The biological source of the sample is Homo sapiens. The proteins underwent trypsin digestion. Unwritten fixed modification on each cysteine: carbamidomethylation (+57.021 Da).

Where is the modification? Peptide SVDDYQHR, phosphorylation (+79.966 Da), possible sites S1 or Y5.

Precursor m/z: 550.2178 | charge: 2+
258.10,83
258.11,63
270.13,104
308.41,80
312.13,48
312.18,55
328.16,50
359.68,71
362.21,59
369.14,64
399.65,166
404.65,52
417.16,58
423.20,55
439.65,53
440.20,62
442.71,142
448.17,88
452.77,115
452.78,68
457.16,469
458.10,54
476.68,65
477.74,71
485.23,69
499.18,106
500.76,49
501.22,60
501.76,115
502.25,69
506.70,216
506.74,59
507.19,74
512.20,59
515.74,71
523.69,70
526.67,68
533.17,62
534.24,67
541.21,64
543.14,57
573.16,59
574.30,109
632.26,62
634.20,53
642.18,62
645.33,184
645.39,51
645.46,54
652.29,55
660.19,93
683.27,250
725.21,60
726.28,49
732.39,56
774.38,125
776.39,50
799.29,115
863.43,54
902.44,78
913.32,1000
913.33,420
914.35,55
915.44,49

The location is Y5: SVDDY(+79.97)QHR. Looking at y6++ at 457.16, y4 at 683.27 and y6 at 913.32, the match is with Y5, not with S1.

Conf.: near certain
Ion assignments: 913.32 y6, 457.16 y6++, 683.27 y4, 506.70 y7++, 399.65 y5++, 660.19 b5, 541.21 p-H2O++, 642.18 b5-H2O, 501.22 p-H3PO4++, 573.16 internal-VDDY(+79.97), 417.16 b4, 423.20 y3-NH3, 312.18 y2